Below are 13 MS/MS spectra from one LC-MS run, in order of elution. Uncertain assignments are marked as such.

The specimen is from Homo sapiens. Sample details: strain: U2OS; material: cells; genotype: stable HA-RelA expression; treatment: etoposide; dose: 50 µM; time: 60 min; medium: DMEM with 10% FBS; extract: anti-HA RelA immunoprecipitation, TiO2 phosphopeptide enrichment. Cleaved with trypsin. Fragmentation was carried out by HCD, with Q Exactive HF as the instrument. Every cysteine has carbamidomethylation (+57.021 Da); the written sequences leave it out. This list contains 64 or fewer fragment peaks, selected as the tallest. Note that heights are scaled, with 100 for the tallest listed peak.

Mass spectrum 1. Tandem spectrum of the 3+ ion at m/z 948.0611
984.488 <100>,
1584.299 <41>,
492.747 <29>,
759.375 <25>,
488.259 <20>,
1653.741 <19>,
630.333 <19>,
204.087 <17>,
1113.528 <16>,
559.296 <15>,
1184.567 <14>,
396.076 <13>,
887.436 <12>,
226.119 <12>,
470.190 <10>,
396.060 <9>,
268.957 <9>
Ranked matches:
#1 TTES[Phospho]GSDSESKPDQEAEPQEAAGAQGR (prob. 0.20)
#2 TTESGS[Phospho]DSESKPDQEAEPQEAAGAQGR (prob. 0.20)
#3 TTESGSDS[Phospho]ESKPDQEAEPQEAAGAQGR (prob. 0.20)
#4 TTESGSDSES[Phospho]KPDQEAEPQEAAGAQGR (prob. 0.10)
Localization is not certain.
Peak assignments (first sequence): 488.259 -> y5, 559.296 -> y6, 630.333 -> y7, 759.375 -> y8, 887.436 -> y9, 984.488 -> y10, 492.747 -> y10^2, 1113.528 -> y11, 1184.567 -> y12, 1653.741 -> y16, 226.119 -> int(PQ), 470.190 -> int(PDQE)

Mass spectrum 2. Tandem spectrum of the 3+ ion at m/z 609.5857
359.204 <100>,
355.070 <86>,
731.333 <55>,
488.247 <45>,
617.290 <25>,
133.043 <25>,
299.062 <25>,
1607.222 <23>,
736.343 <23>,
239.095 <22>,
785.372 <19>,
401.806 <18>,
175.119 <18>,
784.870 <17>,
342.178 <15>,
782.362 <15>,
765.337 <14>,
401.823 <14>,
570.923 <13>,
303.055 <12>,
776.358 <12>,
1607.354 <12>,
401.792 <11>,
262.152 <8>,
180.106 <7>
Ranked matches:
#1 CPARLS[Phospho]DSENEEPSR (prob. 0.90)
#2 CPARLSDS[Phospho]ENEEPSR (prob. 0.10)
Localization is not certain.
Modified residues: phosphorylation on S6
Matched intensity: 59%
Peak assignments (first sequence): 175.119 -> y1, 262.152 -> y2, 359.204 -> y3, 180.106 -> y3^2, 488.247 -> y4, 617.290 -> y5, 731.333 -> y6, 342.178 -> y3-NH3, 736.343 -> y13-H3PO4^2, 784.870 -> y14-H3PO4^2, 782.362 -> b7-H3PO4, 133.043 -> a1, 785.372 -> y14-H3PO4^2 isotope

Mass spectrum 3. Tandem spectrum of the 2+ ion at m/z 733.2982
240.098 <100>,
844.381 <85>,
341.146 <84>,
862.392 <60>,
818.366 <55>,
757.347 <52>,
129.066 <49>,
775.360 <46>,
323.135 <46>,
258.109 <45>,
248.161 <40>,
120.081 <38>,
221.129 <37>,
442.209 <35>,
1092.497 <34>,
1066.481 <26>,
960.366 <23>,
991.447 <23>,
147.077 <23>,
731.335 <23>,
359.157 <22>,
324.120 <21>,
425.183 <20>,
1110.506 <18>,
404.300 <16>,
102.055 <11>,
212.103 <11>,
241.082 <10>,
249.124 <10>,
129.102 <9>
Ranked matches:
#1 EQTFSGGTS[Phospho]QDTK (prob. 0.55)
#2 EQTFSGGT[Phospho]SQDTK (prob. 0.25)
#3 EQTFS[Phospho]GGTSQDTK (prob. 0.05)
Localization is not certain.
Peak assignments (first sequence): 248.161 -> y2, 960.366 -> y9, 258.109 -> b2, 359.157 -> b3, 129.102 -> y1-H2O, 775.360 -> y8-H3PO4, 862.392 -> y9-H3PO4, 1110.506 -> y11-H3PO4, 240.098 -> b2-H2O, 241.082 -> b2-NH3, 341.146 -> b3-H2O, 102.055 -> a1, 221.129 -> int(TF-CO), 249.124 -> int(TF), 120.081 -> Imm-F

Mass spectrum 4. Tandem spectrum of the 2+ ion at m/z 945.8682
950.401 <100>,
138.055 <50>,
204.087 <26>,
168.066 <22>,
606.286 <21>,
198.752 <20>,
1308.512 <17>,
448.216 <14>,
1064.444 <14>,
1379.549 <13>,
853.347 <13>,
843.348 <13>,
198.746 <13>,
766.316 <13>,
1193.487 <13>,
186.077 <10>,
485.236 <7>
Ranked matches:
#1 SLS[Phospho]GSADENPSCGTGSER (prob. 0.45)
#2 S[Phospho]LSGSADENPSCGTGSER (prob. 0.35)
#3 SLSGS[Phospho]ADENPSCGTGSER (prob. 0.20)
Localization is not certain.
Peak assignments (first sequence): 448.216 -> y4, 606.286 -> y6, 766.316 -> y7, 853.347 -> y8, 950.401 -> y9, 1064.444 -> y10, 1193.487 -> y11, 1308.512 -> y12, 1379.549 -> y13, 485.236 -> b6-H3PO4, 843.348 -> b9-H3PO4

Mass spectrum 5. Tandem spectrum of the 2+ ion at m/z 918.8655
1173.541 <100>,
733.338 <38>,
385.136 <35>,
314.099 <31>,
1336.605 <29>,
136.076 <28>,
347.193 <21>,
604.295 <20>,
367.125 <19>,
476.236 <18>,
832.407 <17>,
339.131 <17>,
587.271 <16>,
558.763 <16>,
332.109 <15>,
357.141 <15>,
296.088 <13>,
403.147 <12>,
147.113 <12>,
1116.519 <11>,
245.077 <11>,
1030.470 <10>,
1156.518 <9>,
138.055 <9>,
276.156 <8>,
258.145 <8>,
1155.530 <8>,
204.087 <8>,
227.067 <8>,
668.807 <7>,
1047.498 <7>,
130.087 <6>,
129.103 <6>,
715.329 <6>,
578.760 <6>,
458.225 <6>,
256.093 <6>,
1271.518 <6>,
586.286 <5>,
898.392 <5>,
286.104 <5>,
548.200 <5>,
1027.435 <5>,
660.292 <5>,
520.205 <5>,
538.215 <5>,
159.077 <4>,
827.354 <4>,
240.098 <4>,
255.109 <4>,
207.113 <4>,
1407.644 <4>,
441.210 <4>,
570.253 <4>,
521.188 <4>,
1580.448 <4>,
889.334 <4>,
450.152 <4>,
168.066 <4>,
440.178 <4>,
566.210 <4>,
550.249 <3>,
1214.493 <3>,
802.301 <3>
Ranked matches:
#1 EDSAYGS[Phospho]QSVEQEAEK (prob. 0.99)
Modified residues: phosphorylation on S7
Matched intensity: 74%
Peak assignments: 147.113 -> y1, 276.156 -> y2, 347.193 -> y3, 476.236 -> y4, 604.295 -> y5, 733.338 -> y6, 832.407 -> y7, 1047.498 -> y9, 1214.493 -> y10, 1271.518 -> y11, 245.077 -> b2, 332.109 -> b3, 403.147 -> b4, 566.210 -> b5, 129.103 -> y1-H2O, 130.087 -> y1-NH3, 258.145 -> y2-H2O, 458.225 -> y4-H2O, 586.286 -> y5-H2O, 587.271 -> y5-NH3, 715.329 -> y6-H2O, 1030.470 -> y9-NH3, 1116.519 -> y10-H3PO4, 558.763 -> y10-H3PO4^2, 1173.541 -> y11-H3PO4, 1336.605 -> y12-H3PO4, 668.807 -> y12-H3PO4^2, 1407.644 -> y13-H3PO4, 227.067 -> b2-H2O, 314.099 -> b3-H2O, 385.136 -> b4-H2O, 548.200 -> b5-H2O, 538.215 -> a5, 159.077 -> int(SA), 136.076 -> Imm-Y

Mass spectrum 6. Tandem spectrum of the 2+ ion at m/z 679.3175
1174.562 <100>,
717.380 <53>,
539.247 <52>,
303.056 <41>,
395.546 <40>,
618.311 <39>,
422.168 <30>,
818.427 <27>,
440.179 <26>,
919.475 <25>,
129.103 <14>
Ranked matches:
#1 LS[Phospho]TGTTVEDVQK (prob. 0.70)
#2 LST[Phospho]GTTVEDVQK (prob. 0.20)
Localization is not certain.
Peak assignments (first sequence): 618.311 -> y5, 717.380 -> y6, 818.427 -> y7, 919.475 -> y8, 129.103 -> y1-H2O

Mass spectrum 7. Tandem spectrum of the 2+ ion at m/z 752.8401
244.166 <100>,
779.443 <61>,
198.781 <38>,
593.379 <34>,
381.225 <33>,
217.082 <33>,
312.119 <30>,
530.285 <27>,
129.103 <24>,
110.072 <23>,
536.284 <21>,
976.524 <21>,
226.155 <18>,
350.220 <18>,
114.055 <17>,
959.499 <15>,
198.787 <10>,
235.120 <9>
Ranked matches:
#1 [Acetyl]-ATDTS[Phospho]QGELVHPK (prob. 0.55)
#2 [Acetyl]-AT[Phospho]DTSQGELVHPK (prob. 0.30)
#3 [Acetyl]-ATDT[Phospho]SQGELVHPK (prob. 0.10)
Localization is not certain.
Peak assignments (first sequence): 244.166 -> y2, 381.225 -> y3, 593.379 -> y5, 779.443 -> y7, 114.055 -> b1, 129.103 -> y1-H2O, 226.155 -> y2-H2O, 976.524 -> y9-H3PO4, 312.119 -> b3-H2O, 217.082 -> int(TD), 235.120 -> int(HP), 350.220 -> int(LVH), 110.072 -> Imm-H

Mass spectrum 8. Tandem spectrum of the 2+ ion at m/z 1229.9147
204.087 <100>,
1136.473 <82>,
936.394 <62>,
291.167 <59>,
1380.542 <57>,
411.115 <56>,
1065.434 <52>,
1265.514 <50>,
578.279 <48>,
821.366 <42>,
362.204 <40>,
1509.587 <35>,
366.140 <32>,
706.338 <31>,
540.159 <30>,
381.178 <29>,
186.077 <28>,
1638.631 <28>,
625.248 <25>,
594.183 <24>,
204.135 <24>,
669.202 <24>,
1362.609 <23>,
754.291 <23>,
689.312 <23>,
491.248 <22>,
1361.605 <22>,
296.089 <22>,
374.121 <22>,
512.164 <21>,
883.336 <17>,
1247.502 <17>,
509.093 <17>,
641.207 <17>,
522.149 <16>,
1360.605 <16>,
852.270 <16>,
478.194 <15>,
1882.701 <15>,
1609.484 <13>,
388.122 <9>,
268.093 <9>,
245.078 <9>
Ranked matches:
#1 LS[Phospho]S[Phospho]EDEEEDEAEDDQSEASGK (prob. 0.99)
Modified residues: phosphorylation on S2 and phosphorylation on S3
Matched intensity: 57%
Peak assignments: 204.135 -> y2, 291.167 -> y3, 362.204 -> y4, 491.248 -> y5, 578.279 -> y6, 706.338 -> y7, 821.366 -> y8, 936.394 -> y9, 1065.434 -> y10, 1136.473 -> y11, 1265.514 -> y12, 1380.542 -> y13, 1509.587 -> y14, 1638.631 -> y15, 1882.701 -> y17, 689.312 -> y7-NH3, 1247.502 -> y12-H2O, 594.183 -> b5-H3PO4, 852.270 -> b7-H3PO4, 245.078 -> int(ED), 374.121 -> int(EDE)

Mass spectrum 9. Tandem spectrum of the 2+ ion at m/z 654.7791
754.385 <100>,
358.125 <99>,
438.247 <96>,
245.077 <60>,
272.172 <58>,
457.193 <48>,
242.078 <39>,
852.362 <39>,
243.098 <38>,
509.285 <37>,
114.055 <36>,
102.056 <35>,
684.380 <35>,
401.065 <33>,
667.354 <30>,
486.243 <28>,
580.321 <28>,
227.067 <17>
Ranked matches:
#1 [Acetyl]-AEDVSSAAPS[Phospho]PR (prob. 0.99)
Modified residues: acetylation on the N-terminus and phosphorylation on S10
Matched intensity: 84%
Peak assignments: 272.172 -> y2, 852.362 -> y8, 114.055 -> b1, 243.098 -> b2, 358.125 -> b3, 457.193 -> b4, 438.247 -> y4-H3PO4, 509.285 -> y5-H3PO4, 580.321 -> y6-H3PO4, 667.354 -> y7-H3PO4, 754.385 -> y8-H3PO4, 227.067 -> int(ED-H2O), 245.077 -> int(ED), 102.056 -> Imm-E

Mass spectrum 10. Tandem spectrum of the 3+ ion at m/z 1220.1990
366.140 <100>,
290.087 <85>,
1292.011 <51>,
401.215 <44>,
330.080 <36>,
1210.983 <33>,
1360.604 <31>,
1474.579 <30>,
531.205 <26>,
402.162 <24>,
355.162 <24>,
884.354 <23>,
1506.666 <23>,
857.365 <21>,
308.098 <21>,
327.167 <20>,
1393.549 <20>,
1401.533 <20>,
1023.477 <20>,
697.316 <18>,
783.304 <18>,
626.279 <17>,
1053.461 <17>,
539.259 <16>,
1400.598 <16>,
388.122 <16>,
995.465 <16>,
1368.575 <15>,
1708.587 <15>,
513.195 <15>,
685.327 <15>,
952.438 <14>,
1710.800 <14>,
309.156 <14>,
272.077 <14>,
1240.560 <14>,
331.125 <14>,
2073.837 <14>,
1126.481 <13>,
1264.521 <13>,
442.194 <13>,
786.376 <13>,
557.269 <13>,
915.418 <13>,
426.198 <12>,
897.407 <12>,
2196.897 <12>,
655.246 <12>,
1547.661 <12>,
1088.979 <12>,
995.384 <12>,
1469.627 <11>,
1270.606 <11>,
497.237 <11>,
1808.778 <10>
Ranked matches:
#1 DSQAEPTQPEQAAEAPAEGGPQTNQLETGASS[Phospho]PER (prob. 0.75)
#2 DSQAEPTQPEQAAEAPAEGGPQTNQLETGAS[Phospho]SPER (prob. 0.15)
Localization is not certain.
Peak assignments (first sequence): 401.215 -> y3, 655.246 -> y5, 783.304 -> y7, 884.354 -> y8, 1126.481 -> y10, 1368.575 -> y12, 1469.627 -> y13, 1808.778 -> y17, 1053.461 -> y20^2, 1088.979 -> y21^2, 331.125 -> b3, 402.162 -> b4, 531.205 -> b5, 857.365 -> b8, 557.269 -> y5-H3PO4, 685.327 -> y7-H3PO4, 786.376 -> y8-H3PO4, 915.418 -> y9-H3PO4, 995.384 -> y9-H2O, 1270.606 -> y12-H3PO4, 1710.800 -> y17-H3PO4, 513.195 -> b5-H2O, 309.156 -> int(PTQ-H2O), 327.167 -> int(PTQ), 355.162 -> int(QPE), 426.198 -> int(QAEP), 497.237 -> int(PEQAA), 626.279 -> int(PEQAAE)

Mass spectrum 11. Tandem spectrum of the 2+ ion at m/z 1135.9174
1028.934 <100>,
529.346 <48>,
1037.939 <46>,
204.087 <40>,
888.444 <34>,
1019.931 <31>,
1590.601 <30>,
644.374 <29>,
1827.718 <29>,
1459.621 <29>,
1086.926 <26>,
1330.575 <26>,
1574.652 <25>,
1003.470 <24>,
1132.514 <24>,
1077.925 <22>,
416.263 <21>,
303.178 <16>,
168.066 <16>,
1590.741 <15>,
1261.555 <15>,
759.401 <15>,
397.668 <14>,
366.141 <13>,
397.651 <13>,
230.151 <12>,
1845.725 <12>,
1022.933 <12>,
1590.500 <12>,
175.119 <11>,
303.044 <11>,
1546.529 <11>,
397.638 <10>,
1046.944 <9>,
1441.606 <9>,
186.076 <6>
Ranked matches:
#1 KTS[Phospho]SDDES[Phospho]EEDEDDLLQR (prob. 0.55)
#2 KTSS[Phospho]DDES[Phospho]EEDEDDLLQR (prob. 0.35)
#3 KT[Phospho]SSDDES[Phospho]EEDEDDLLQR (prob. 0.05)
Localization is not certain.
Peak assignments (first sequence): 175.119 -> y1, 303.178 -> y2, 416.263 -> y3, 529.346 -> y4, 644.374 -> y5, 759.401 -> y6, 888.444 -> y7, 1003.470 -> y8, 1132.514 -> y9, 1261.555 -> y10, 230.151 -> b2, 1330.575 -> y11-H3PO4, 1459.621 -> y12-H3PO4, 1574.652 -> y13-H3PO4, 1086.926 -> prec-H3PO4^2

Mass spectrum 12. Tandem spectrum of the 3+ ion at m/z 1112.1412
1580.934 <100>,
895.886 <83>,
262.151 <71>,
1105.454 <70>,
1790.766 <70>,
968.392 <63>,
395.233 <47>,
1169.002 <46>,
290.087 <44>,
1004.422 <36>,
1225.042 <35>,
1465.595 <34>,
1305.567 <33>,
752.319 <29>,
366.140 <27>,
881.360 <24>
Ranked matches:
#1 NTTS[Phospho]SESVLTDLSEPEVCSIHSESSGGSDSR (prob. 0.30)
#2 NTTSS[Phospho]ESVLTDLSEPEVCSIHSESSGGSDSR (prob. 0.25)
#3 NT[Phospho]TSSESVLTDLSEPEVCSIHSESSGGSDSR (prob. 0.10)
#4 NTT[Phospho]SSESVLTDLSEPEVCSIHSESSGGSDSR (prob. 0.10)
Localization is not certain.
Peak assignments (first sequence): 262.151 -> y2, 752.319 -> y8, 881.360 -> y9, 968.392 -> y10, 1105.454 -> y11, 1305.567 -> y13, 1465.595 -> y14, 1790.766 -> y17, 895.886 -> y17^2, 1225.042 -> y23^2

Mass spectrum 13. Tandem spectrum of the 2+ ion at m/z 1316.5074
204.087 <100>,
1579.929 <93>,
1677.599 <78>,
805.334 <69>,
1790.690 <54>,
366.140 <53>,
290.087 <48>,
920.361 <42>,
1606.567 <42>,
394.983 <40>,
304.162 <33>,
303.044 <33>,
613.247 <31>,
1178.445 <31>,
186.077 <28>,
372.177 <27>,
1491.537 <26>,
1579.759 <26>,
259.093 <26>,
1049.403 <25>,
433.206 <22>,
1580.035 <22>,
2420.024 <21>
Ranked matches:
#1 GDSIEEILADS[Phospho]EDEEDNEEEER (prob. 0.90)
Modified residues: phosphorylation on S11
Matched intensity: 52%
Peak assignments: 304.162 -> y2, 433.206 -> y3, 805.334 -> y6, 920.361 -> y7, 1049.403 -> y8, 1178.445 -> y9, 1491.537 -> y12-H3PO4, 1606.567 -> y13-H3PO4, 1677.599 -> y14-H3PO4, 1790.690 -> y15-H3PO4, 613.247 -> b6-H2O, 259.093 -> int(EE), 372.177 -> int(IEE)